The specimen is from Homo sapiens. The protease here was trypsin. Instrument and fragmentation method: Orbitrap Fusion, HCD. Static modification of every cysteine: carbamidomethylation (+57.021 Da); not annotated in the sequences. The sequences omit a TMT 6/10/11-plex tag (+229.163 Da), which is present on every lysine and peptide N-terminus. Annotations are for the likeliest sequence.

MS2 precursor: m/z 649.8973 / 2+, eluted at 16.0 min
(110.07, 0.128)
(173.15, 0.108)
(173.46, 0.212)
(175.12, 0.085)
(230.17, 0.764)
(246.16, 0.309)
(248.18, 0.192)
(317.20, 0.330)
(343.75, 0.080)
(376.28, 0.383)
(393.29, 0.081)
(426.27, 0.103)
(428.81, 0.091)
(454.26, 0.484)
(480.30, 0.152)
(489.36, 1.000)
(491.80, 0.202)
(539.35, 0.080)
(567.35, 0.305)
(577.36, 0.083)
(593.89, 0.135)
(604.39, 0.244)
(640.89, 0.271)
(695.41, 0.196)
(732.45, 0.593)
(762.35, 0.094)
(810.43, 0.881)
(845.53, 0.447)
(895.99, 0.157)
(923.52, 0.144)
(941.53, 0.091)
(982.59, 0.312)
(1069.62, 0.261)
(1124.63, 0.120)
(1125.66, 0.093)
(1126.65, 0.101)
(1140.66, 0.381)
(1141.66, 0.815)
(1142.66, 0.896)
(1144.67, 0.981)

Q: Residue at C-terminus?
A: The residue is lysine (K).

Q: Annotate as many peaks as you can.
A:
y(2): 489.36
b(5): 810.43
cleaved tag: 230.17
y(4): 732.45
b(2): 454.26
y(5): 845.53
y(1): 376.28
b(1): 317.20
y(6): 982.59
b(3): 567.35
prec-H2O++: 640.89
y(3): 604.39
y(6)++: 491.80
b(4): 695.41
b(6): 923.52
imm(H): 110.07
a(2): 426.27
a(3): 539.35

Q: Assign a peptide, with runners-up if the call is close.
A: SHLQDLK
P(correct): 99%
Could also be: nothing close